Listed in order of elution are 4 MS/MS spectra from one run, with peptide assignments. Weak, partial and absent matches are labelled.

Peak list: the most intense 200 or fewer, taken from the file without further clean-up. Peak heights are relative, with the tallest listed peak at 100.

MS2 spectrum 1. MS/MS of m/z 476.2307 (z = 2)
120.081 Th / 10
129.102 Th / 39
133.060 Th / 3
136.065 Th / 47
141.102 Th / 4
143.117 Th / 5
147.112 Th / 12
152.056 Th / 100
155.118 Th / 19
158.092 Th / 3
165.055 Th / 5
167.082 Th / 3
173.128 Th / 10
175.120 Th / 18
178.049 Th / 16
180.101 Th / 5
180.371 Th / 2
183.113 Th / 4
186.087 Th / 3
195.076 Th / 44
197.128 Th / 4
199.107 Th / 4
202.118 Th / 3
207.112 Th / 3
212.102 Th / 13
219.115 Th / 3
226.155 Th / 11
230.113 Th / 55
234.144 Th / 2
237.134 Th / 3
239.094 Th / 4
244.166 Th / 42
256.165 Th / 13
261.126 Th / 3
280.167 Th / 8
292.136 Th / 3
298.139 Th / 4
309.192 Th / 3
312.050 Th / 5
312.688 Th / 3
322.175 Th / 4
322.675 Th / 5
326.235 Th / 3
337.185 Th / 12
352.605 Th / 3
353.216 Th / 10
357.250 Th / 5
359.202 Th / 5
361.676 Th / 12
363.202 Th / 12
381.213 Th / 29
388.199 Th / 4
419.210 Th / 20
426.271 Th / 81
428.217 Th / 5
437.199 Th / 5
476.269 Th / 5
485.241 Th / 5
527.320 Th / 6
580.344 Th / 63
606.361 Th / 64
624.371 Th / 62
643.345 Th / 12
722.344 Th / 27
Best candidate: TQPTS(ph)LPK
P(correct): 95%
Theoretical neutral mass: 950.4474 Da | Matched intensity: 38% | Backbone bonds with an ion: 5 of 7 | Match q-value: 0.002 | Protein match: Microtubule-associated protein 4 (MAP4, P27816) | Residues: 719-726 | Residues whose order the peaks leave open: T1-Q2, P3-T4
Interpreted peaks:
426.271 y4-H3PO4
624.371 y6-H3PO4
230.113 b2
244.166 y2
129.102 y1-H2O
722.344 y6
212.102 b2-H2O
361.676 y6++
147.112 y1
226.155 y2-H2O
527.320 y5-H3PO4
357.250 y3
428.217 b4
202.118 a2
312.688 y6-H3PO4++

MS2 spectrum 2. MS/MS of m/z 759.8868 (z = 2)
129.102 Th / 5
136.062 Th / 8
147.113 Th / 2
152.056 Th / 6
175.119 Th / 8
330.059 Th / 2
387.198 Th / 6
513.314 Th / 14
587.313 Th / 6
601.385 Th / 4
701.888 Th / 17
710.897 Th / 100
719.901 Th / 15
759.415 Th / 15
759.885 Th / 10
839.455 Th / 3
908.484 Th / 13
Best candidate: RTEPILES(ph)PLQR
P(correct): 90%
Theoretical neutral mass: 1517.7603 Da | Matched intensity: 66% | Backbone bonds with an ion: 4 of 11 | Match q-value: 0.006 | Protein match: TRAF2 and NCK-interacting protein kinase (TNIK, Q9UKE5) | Residues: 713-724 | Residues whose order the peaks leave open: R1-E3, P4-E7, P9-Q11
Interpreted peaks:
710.897 prec-H3PO4++
513.314 y4
908.484 b8-H3PO4
759.885 prec++
175.119 y1
387.198 b3
839.455 b7

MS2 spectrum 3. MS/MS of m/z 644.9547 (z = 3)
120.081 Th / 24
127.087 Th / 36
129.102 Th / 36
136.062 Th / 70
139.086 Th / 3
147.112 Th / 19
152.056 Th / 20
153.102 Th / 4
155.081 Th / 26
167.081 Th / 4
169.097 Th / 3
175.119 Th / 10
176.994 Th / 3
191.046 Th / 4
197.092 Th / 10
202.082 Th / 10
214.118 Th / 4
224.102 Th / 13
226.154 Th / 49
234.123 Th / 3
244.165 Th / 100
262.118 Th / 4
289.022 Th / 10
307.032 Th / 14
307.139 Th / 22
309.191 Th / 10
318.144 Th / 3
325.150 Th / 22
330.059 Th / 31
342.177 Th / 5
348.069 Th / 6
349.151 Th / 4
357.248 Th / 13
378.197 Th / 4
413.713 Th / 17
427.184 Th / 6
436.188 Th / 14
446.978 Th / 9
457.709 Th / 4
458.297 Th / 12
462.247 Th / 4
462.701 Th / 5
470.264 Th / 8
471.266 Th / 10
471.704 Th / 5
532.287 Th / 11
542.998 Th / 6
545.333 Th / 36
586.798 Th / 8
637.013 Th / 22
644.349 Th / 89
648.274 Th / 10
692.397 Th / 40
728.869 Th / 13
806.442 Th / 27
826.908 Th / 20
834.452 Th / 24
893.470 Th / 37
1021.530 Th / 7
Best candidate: GPS(ph)TPKS(ph)PGASNFSTLPK
P(correct): 60%
Alternatives: GPST(ph)PKS(ph)PGASNFSTLPK (prob. 40%)
The fragments leave the site open.
Protein match: Ubiquitin carboxyl-terminal hydrolase 15 (USP15, Q9Y4E8) | Residues: 223-240
Interpreted peaks, taking the likeliest candidate:
244.165 y2
226.154 y2-H2O
692.397 y6
893.470 y8
129.102 y1-H2O
545.333 y5
127.087 a2
806.442 y7
155.081 b2
120.081 imm(F)
325.150 b4-H3PO4
147.112 y1
436.188 b9-H3PO4++
357.248 y3
224.102 b3-H3PO4
458.297 y4
648.274 b6
202.082 int. SN
1021.530 y10
471.704 b10-H3PO4++
262.118 int. NF
349.151 int. SNF
234.123 int. NF-CO

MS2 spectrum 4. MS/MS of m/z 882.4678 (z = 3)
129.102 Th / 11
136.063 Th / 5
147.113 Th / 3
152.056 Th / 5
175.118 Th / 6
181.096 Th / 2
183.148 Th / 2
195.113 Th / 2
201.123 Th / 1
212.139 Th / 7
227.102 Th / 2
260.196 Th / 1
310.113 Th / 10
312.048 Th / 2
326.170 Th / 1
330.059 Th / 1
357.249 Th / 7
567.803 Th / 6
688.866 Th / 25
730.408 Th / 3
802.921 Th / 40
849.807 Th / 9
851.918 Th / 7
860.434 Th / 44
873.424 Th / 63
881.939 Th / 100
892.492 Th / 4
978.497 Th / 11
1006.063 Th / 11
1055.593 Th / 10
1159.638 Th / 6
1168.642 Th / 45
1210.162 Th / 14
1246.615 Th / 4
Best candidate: KT(ph)PEVVQSTRPIIEGSISQGTPIK
P(correct): 90%
Theoretical neutral mass: 2644.3837 Da | Matched intensity: 30% | Backbone bonds with an ion: 8 of 23 | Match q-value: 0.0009 | Protein match: Nuclear receptor corepressor 1 (NCOR1, O75376) | Residues: 1366-1389 | Residues whose order the peaks leave open: K1-T2, P3-E4, V6-Q7, S8-I17, S18-T21
Interpreted peaks:
1168.642 y22++
1210.162 y23-H3PO4++
1006.063 y19++
129.102 y1-H2O
1055.593 y20++
310.113 b2
849.807 prec-H3PO4+++
357.249 y3
212.139 b2-H3PO4
1159.638 y22-H2O++
892.492 y17++
147.113 y1
730.408 y7
260.196 y2
326.170 int. PEV

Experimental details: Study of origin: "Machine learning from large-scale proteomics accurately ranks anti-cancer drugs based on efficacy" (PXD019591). The specimen is from Homo sapiens. Sample details: material: cancer cell line. Protease used: trypsin. Spectra were acquired on Q Exactive Plus.